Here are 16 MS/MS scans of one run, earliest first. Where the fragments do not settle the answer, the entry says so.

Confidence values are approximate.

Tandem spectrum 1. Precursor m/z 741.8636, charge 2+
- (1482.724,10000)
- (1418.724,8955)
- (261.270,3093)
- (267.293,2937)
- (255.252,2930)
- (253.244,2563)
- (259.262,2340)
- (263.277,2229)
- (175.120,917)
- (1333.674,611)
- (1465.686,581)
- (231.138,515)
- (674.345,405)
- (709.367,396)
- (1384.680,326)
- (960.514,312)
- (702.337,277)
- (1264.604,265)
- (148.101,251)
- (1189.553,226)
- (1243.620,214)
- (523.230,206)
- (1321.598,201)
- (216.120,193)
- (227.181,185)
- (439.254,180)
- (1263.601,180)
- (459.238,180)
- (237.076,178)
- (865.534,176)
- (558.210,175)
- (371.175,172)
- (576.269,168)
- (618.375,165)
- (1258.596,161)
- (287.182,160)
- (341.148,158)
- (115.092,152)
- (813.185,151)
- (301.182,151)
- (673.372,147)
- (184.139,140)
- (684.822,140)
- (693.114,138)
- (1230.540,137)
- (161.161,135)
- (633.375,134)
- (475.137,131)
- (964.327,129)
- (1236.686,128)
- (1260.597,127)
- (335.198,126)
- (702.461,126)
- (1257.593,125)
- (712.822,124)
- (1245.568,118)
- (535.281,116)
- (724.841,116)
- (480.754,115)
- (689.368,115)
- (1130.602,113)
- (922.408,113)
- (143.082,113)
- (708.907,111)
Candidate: [TMTpro]-QQGVQDSM[Oxidation]NR (probable)
Mods: a TMTpro tag on the N-terminus and oxidation on M8 | Theoretical neutral mass: 1481.7217 Da | Protein: E3 ubiquitin/ISG15 ligase TRIM25 (Trim25, A0A8C2M594)
Assignments: 175.12 (y1); 523.23 (y4); 922.41 (y8); 960.51 (b6); 1482.72 (parent)

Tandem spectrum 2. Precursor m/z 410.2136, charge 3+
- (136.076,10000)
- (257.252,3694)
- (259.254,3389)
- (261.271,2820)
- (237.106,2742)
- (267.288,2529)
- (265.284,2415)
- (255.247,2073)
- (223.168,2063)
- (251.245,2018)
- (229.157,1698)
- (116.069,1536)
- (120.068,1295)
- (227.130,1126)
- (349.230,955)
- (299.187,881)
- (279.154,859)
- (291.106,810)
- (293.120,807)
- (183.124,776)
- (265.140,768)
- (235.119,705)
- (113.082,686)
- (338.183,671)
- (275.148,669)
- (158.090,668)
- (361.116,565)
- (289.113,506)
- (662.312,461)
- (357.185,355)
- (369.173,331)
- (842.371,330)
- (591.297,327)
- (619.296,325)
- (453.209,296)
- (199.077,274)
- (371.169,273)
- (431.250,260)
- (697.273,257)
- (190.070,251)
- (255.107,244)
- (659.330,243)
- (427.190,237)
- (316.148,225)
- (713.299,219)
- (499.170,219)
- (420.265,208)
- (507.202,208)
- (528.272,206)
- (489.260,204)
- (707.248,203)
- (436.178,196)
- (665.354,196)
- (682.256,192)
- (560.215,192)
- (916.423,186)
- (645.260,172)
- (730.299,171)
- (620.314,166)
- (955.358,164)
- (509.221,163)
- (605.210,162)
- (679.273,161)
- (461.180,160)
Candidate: [TMTpro]-ARDEDYR (probable)
Mods: a TMTpro tag on the N-terminus | Theoretical neutral mass: 1227.6169 Da | Protein: vitamin-K-epoxide reductase (warfarin-sensitive) (VKORC1, G3I7D1)
Assignments: 338.18 (y2); 453.21 (y3); 697.27 (y5); 427.19 (y6++); 158.09 (y1-NH3); 436.18 (y3-NH3); 679.27 (y5-H2O); 136.08 (Imm-Y)

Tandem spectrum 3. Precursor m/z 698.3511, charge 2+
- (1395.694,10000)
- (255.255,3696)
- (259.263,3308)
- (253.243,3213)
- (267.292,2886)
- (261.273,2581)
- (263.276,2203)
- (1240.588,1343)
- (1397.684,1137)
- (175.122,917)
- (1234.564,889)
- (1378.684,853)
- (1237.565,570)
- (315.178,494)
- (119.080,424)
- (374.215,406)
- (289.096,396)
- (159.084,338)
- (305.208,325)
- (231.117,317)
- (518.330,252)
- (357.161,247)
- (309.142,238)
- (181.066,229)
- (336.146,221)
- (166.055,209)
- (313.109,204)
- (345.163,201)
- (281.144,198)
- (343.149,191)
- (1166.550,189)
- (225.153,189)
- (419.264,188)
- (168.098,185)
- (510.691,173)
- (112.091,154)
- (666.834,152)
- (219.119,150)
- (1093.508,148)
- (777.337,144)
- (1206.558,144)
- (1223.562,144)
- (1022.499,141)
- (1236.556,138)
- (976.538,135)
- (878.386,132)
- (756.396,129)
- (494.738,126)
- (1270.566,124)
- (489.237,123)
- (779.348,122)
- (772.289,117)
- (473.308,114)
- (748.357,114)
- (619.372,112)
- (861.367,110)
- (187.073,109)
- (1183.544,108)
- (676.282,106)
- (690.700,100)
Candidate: [TMTpro]-NVTC[Carbamidomethyl]QDAQR (probable)
Mods: a TMTpro tag on the N-terminus and carbamidomethylation on C4 | Theoretical neutral mass: 1394.6897 Da
Assignments: 175.12 (y1); 374.22 (y3); 489.24 (y4); 777.34 (y6); 878.39 (y7); 419.26 (b1); 518.33 (b2); 619.37 (b3); 1022.50 (b6); 1093.51 (b7); 861.37 (y7-NH3)

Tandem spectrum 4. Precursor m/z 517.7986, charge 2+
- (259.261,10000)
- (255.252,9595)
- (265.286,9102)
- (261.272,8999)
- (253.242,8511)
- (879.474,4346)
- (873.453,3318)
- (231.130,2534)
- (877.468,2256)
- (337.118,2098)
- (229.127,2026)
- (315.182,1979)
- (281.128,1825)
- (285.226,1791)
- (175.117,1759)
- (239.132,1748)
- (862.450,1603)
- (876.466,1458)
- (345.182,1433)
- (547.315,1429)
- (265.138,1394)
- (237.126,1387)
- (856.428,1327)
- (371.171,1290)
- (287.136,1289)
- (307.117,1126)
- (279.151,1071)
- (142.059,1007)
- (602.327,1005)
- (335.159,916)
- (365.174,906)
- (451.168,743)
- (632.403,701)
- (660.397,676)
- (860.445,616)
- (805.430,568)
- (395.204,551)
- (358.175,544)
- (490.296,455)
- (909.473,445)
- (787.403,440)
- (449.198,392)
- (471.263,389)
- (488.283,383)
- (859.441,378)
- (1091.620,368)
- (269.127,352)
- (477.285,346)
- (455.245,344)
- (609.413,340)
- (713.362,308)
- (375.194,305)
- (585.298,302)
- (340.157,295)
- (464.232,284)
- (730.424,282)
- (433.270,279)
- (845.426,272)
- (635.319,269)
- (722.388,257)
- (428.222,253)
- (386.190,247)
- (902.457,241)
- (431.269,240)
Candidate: [TMTpro]-QGGLAER (probable)
Mods: a TMTpro tag on the N-terminus | Theoretical neutral mass: 1033.5841 Da | Protein: Caveolae associated 3 (Cavin3, A0A3L7I0Y6)
Assignments: 175.12 (y1); 375.19 (y3); 488.28 (y4); 602.33 (y6); 433.27 (b1); 490.30 (b2); 547.32 (b3); 660.40 (b4); 287.14 (y2-NH3); 358.18 (y3-NH3); 471.26 (y4-NH3); 585.30 (y6-NH3); 632.40 (a4)

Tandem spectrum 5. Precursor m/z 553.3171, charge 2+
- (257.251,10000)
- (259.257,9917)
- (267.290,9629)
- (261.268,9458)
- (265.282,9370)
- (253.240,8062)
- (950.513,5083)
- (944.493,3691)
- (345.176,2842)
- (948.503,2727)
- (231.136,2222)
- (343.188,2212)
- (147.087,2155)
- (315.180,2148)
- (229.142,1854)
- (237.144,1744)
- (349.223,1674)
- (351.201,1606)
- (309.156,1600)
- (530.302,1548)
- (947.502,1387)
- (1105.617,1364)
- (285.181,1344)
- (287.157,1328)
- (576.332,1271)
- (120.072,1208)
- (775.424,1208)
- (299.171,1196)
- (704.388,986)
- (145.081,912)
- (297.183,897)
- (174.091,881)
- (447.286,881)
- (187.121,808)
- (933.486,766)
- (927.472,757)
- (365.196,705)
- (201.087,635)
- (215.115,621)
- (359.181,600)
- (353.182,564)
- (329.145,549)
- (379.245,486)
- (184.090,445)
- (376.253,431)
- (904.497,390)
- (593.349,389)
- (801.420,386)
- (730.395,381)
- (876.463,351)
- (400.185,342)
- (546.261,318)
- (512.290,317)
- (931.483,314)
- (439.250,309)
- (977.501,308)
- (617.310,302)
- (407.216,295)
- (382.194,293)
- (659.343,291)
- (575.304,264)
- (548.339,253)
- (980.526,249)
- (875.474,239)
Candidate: [TMTpro]-AAEQAVGR (probable)
Mods: a TMTpro tag on the N-terminus | Theoretical neutral mass: 1104.6212 Da
Assignments: 530.30 (y5); 659.34 (y6); 730.40 (y7); 376.25 (b1); 447.29 (b2); 576.33 (b3); 704.39 (b4); 775.42 (b5); 215.12 (y2-NH3); 548.34 (a3)

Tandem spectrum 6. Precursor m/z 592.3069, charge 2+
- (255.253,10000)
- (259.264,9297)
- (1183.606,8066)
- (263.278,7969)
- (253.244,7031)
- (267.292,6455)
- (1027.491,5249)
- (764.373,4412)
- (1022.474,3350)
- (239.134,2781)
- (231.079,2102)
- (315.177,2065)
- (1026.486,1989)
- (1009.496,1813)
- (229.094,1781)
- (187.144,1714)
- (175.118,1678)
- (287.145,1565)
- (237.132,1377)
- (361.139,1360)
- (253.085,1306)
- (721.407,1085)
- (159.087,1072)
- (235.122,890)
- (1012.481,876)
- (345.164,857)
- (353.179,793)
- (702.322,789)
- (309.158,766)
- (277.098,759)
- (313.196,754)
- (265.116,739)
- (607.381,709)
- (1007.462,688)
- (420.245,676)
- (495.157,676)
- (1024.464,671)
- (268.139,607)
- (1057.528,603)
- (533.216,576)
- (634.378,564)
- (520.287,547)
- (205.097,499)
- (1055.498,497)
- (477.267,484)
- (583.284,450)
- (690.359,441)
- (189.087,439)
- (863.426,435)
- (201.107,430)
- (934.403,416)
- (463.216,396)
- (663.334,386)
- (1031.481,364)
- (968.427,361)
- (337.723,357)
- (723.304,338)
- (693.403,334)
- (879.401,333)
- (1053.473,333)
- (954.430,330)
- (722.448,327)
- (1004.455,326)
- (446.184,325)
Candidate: [TMTpro]-DTLSC[Carbamidomethyl]QR (probable)
Mods: a TMTpro tag on the N-terminus and carbamidomethylation on C5 | Theoretical neutral mass: 1182.5988 Da
Assignments: 175.12 (y1); 463.22 (y3); 663.33 (y5); 764.37 (y6); 420.25 (b1); 634.38 (b3); 721.41 (b4); 1009.50 (b6); 446.18 (y3-NH3); 533.22 (y4-NH3); 863.43 (b5-H2O); 1183.61 (parent)

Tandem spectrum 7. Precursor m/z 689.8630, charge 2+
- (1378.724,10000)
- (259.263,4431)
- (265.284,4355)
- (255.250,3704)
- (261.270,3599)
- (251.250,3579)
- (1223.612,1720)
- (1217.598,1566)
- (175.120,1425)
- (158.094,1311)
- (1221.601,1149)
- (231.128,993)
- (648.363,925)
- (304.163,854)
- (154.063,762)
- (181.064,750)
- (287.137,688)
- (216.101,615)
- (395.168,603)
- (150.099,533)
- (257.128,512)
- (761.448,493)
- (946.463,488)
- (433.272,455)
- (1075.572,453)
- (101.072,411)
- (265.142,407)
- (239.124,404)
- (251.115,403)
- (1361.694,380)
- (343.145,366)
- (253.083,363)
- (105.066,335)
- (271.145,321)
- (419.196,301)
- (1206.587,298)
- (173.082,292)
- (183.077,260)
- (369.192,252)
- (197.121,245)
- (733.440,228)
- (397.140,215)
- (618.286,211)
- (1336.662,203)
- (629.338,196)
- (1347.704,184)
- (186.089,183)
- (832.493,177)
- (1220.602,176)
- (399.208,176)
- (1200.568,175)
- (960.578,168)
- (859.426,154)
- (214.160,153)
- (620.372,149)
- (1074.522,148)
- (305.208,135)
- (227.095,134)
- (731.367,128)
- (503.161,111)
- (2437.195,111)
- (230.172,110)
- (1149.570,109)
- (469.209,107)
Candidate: [TMTpro]-QSQLAQDER (probable)
Mods: a TMTpro tag on the N-terminus | Theoretical neutral mass: 1377.7173 Da
Assignments: 175.12 (y1); 304.16 (y2); 419.20 (y3); 618.29 (y5); 731.37 (y6); 859.43 (y7); 946.46 (y8); 433.27 (b1); 648.36 (b3); 761.45 (b4); 832.49 (b5); 1075.57 (b7); 158.09 (y1-NH3); 287.14 (y2-NH3); 620.37 (a3); 1378.72 (parent); 101.07 (Imm-Q)

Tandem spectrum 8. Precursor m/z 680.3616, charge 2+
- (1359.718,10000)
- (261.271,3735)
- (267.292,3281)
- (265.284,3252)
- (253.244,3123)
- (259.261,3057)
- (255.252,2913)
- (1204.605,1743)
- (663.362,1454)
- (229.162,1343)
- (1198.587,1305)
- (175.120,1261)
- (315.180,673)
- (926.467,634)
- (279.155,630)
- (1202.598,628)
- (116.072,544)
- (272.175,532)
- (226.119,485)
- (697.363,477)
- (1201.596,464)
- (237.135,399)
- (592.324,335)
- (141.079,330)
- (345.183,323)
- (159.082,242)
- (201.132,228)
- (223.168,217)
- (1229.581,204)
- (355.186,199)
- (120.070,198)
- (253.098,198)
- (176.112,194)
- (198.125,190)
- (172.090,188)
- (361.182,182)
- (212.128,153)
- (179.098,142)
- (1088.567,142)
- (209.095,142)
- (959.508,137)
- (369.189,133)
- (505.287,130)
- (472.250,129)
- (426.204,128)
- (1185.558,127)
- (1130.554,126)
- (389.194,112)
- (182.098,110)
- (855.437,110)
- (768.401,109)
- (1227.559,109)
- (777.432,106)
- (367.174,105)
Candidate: [TMTpro]-EASAPQAEPR (probable)
Mods: a TMTpro tag on the N-terminus | Theoretical neutral mass: 1358.7115 Da
Assignments: 175.12 (y1); 272.18 (y2); 472.25 (y4); 697.36 (y6); 768.40 (y7); 855.44 (y8); 926.47 (y9); 505.29 (b2); 592.32 (b3); 663.36 (b4); 959.51 (b7); 1088.57 (b8); 1359.72 (parent)

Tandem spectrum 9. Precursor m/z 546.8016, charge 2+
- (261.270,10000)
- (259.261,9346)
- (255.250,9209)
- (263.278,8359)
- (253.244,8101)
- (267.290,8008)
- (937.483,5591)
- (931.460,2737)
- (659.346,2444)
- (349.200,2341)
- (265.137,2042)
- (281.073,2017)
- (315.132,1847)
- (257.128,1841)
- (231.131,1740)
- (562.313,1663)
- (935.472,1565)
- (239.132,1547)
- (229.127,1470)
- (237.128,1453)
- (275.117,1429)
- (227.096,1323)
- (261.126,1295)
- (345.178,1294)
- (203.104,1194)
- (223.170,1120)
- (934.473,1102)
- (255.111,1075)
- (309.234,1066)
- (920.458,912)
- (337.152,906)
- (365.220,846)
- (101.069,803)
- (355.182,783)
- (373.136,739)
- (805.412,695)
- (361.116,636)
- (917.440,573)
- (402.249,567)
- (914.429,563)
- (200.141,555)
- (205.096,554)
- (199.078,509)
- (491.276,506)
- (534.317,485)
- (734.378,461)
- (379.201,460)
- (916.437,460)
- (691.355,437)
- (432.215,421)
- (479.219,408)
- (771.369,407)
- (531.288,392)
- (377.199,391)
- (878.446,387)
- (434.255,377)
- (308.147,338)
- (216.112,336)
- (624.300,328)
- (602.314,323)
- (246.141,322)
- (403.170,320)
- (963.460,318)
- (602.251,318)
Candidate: [TMTpro]-EGAENLR (probable)
Mods: a TMTpro tag on the N-terminus | Theoretical neutral mass: 1091.5896 Da
Assignments: 402.25 (y3); 531.29 (y4); 602.31 (y5); 659.35 (y6); 434.26 (b1); 491.28 (b2); 562.31 (b3); 691.36 (b4); 805.41 (b5); 534.32 (a3)

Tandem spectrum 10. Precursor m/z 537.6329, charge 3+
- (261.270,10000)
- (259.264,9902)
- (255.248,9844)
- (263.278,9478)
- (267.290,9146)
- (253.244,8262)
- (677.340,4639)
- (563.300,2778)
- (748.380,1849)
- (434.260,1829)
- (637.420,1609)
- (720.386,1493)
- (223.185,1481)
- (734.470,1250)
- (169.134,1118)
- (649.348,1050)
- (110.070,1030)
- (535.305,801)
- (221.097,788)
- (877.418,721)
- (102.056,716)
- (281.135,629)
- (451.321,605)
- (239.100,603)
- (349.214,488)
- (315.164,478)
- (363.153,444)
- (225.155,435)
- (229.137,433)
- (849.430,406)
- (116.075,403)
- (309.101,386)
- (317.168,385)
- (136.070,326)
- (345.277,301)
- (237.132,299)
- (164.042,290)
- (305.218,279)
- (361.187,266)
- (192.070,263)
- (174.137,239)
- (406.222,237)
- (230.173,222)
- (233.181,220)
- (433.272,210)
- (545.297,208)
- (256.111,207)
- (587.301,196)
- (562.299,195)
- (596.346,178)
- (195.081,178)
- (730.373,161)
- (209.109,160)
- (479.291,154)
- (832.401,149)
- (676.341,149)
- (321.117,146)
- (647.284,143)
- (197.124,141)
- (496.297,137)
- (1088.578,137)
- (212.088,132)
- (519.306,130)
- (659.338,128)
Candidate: [TMTpro]-EENAEPVSK[TMTpro] (confident)
Mods: a TMTpro tag on the N-terminus and a TMTpro tag on K9 | Theoretical neutral mass: 1609.8808 Da
Assignments: 451.32 (y1); 637.42 (y3); 734.47 (y4); 434.26 (b1); 563.30 (b2); 677.34 (b3); 748.38 (b4); 877.42 (b5); 545.30 (b2-H2O); 659.34 (b3-H2O); 730.37 (b4-H2O); 535.31 (a2); 649.35 (a3); 720.39 (a4); 849.43 (a5); 102.06 (Imm-E)

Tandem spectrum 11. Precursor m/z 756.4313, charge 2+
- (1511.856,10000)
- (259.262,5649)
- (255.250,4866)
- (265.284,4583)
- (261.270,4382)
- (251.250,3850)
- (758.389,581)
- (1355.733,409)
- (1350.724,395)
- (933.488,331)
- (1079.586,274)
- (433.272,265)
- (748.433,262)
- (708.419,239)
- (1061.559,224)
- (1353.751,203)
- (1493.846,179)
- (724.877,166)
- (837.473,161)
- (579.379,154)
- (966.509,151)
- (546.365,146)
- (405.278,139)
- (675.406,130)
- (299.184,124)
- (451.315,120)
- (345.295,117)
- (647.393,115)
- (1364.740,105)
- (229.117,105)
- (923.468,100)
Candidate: [TMTpro]-QLEEEQK[TMTpro] (probable)
Mods: a TMTpro tag on the N-terminus and a TMTpro tag on K7 | Theoretical neutral mass: 1510.8488 Da
Assignments: 451.32 (y1); 579.38 (y2); 708.42 (y3); 837.47 (y4); 966.51 (y5); 1079.59 (y6); 433.27 (b1); 546.37 (b2); 675.41 (b3); 933.49 (b5); 1061.56 (b6); 405.28 (a1); 647.39 (a3); 1511.86 (parent)

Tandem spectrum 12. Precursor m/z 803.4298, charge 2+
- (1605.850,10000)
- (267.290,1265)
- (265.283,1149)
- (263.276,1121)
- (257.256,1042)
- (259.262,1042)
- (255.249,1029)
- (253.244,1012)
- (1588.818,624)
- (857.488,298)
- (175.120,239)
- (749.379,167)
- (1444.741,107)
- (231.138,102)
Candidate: [TMTpro]-QNSDLQAELQR (possible)
Assignments: 175.12 (y1); 857.49 (y7); 749.38 (b4); 1605.85 (parent)

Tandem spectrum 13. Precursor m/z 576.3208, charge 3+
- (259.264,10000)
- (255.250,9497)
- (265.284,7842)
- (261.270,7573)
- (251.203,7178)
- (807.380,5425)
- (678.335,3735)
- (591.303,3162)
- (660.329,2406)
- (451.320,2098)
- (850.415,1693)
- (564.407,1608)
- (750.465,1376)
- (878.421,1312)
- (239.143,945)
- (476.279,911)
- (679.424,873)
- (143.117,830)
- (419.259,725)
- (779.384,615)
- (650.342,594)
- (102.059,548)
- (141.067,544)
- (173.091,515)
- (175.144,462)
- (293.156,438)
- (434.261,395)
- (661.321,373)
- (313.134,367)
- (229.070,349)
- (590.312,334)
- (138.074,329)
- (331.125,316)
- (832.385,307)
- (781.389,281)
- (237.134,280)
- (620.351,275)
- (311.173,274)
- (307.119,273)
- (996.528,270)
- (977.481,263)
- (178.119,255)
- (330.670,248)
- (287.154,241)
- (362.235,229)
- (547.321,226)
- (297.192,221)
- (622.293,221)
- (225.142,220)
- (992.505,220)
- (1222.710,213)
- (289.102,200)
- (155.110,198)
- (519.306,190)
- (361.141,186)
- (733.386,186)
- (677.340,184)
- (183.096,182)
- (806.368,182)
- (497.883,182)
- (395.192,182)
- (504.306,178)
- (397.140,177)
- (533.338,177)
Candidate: [TMTpro]-GGGDSEAVADIK[TMTpro] (confident)
Mods: a TMTpro tag on the N-terminus and a TMTpro tag on K12 | Theoretical neutral mass: 1725.9394 Da
Assignments: 451.32 (y1); 564.41 (y2); 679.42 (y3); 750.47 (y4); 362.24 (b1); 419.26 (b2); 476.28 (b3); 591.30 (b4); 678.34 (b5); 807.38 (b6); 878.42 (b7); 977.48 (b8); 660.33 (b5-H2O); 650.34 (a5); 779.38 (a6)

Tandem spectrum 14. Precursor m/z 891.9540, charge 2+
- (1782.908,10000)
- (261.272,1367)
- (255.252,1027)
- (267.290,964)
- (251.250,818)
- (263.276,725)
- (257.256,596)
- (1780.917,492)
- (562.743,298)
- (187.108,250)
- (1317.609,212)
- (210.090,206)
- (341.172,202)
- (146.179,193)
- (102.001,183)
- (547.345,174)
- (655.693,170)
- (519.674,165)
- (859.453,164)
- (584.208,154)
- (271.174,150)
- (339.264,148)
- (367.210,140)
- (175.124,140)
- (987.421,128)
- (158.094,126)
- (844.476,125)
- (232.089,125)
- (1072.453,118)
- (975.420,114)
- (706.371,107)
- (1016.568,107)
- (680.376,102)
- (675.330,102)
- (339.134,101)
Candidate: [TMTpro]-ELPAEQAEYC[Carbamidomethyl]IR (probable)
Mods: a TMTpro tag on the N-terminus and carbamidomethylation on C10 | Theoretical neutral mass: 1781.8943 Da | Protein: Actinin alpha 3 (Actn3, G3I4K1)
Assignments: 675.33 (y11++); 547.35 (b2); 844.48 (b5); 158.09 (y1-NH3); 271.17 (y2-NH3); 1782.91 (parent)

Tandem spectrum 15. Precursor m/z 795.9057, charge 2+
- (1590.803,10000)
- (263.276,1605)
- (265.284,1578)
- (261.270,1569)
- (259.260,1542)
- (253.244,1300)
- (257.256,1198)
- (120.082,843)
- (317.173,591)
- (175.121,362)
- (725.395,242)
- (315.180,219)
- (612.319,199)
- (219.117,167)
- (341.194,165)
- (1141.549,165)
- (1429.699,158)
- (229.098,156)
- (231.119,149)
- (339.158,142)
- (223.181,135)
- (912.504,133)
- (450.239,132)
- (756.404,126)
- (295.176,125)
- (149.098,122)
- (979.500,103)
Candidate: [TMTpro]-FC[Carbamidomethyl]IWTEGAFR (probable)
Mods: a TMTpro tag on the N-terminus and carbamidomethylation on C2 | Theoretical neutral mass: 1589.7985 Da
Assignments: 175.12 (y1); 450.24 (y4); 979.50 (y8); 612.32 (b2); 725.40 (b3); 1141.55 (b6); 1590.80 (parent); 120.08 (Imm-F)

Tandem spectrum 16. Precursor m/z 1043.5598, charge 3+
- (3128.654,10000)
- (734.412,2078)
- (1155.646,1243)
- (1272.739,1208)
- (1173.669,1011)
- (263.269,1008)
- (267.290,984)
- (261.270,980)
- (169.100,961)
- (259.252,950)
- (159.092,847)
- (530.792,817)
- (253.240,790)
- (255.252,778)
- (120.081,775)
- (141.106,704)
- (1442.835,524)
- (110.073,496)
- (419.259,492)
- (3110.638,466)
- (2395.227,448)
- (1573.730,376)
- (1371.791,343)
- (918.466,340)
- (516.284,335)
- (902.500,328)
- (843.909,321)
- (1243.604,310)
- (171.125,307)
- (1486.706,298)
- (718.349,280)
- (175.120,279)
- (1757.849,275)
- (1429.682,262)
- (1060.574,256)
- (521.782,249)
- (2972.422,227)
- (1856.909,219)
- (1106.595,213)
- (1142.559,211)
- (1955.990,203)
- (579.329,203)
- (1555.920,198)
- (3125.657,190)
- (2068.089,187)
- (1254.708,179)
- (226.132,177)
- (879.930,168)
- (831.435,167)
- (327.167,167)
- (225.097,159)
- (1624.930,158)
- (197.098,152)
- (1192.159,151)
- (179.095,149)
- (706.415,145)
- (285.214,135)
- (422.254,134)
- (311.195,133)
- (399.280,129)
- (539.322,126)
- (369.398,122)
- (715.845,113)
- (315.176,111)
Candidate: [TMTpro]-NPAFPAGTIVVALSGWTSHSISDGNGLR (probable)
Mods: a TMTpro tag on the N-terminus | Theoretical neutral mass: 3127.6375 Da
Assignments: 175.12 (y1); 516.28 (y5); 718.35 (y7); 831.44 (y8); 918.47 (y9); 1142.56 (y11); 1243.60 (y12); 1429.68 (y13); 1486.71 (y14); 1573.73 (y15); 843.91 (y16++); 1757.85 (y17); 1856.91 (y18); 1955.99 (y19); 2395.23 (y24); 419.26 (b1); 734.41 (b4); 902.50 (b6); 1060.57 (b8); 1173.67 (b9); 1272.74 (b10); 1371.79 (b11); 1442.84 (b12); 1555.92 (b13); 1155.65 (b9-H2O); 1254.71 (b10-H2O); 1624.93 (b14-H2O); 3128.65 (parent); 327.17 (PAGT internal); 539.32 (PAGTIV internal); 110.07 (Imm-H); 120.08 (Imm-F); 159.09 (Imm-W)

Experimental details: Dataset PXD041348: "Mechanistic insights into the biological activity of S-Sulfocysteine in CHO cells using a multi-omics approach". Source organism: Cricetulus griseus. Sample conditions: run type: fraction series; strain: CHO-K1 GS; material: cells; extract: tryptic peptides, high pH reversed-phase fraction; fraction: fraction 1. The digest was prepared with trypsin. MS instrument: timsTOF Pro.